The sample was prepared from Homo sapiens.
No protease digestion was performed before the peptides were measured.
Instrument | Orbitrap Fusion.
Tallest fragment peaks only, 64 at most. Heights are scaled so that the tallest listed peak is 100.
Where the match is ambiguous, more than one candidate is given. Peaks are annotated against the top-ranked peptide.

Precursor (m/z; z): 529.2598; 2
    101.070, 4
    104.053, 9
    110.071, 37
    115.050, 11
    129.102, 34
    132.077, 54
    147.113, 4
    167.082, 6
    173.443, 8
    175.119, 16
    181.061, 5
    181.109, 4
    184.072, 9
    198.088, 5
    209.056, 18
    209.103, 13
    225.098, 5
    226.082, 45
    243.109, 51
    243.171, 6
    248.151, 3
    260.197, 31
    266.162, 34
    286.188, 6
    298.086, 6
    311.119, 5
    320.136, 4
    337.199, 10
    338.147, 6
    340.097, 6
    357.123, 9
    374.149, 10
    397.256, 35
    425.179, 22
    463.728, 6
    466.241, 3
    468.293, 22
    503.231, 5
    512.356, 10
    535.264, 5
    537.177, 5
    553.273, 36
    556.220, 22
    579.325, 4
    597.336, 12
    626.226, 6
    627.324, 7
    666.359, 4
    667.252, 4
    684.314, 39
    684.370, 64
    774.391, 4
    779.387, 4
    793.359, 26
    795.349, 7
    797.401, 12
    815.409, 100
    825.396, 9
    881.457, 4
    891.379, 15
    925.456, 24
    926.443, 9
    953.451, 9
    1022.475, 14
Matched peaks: 815.409: y7+; 684.370: y6+; 243.109: b2+; 226.082: b2-NH3+; 110.071: imm. H; 397.256: y3+; 266.162: int HK; 260.197: y2+; 925.456: y8-H2O+; 425.179: int SEAH; 468.293: y4+; 209.103: int AH; 797.401: y7-H2O+; 597.336: y5+; 374.149: b3+; 337.199: int AHK; 104.053: imm. M; 926.443: y8-NH3+; 357.123: b3-NH3+; 243.171: y2-NH3+; 338.147: int EAH; 463.728: y8-NH3++; 225.098: b2-H2O+; 101.070: imm. Q; 666.359: y6-H2O+; 579.325: y5-H2O+; 181.109: int AH-CO; 320.136: int EAH-H2O; 466.241: int EAHK
Peptide: NQMSEAHKL, probability 99%
PTMs: none | Calculated monoisotopic mass: 1056.5022 Da | Matched intensity: 58% | Bond coverage: 6 of 8 | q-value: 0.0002 | Protein: Anaphase-promoting complex subunit 5 (ANAPC5, Q9UJX4) | Protein's organism: Homo sapiens | Neutral mass: 1056.505 Da | Order not fixed by the main ion series: N1-Q2, K8-L9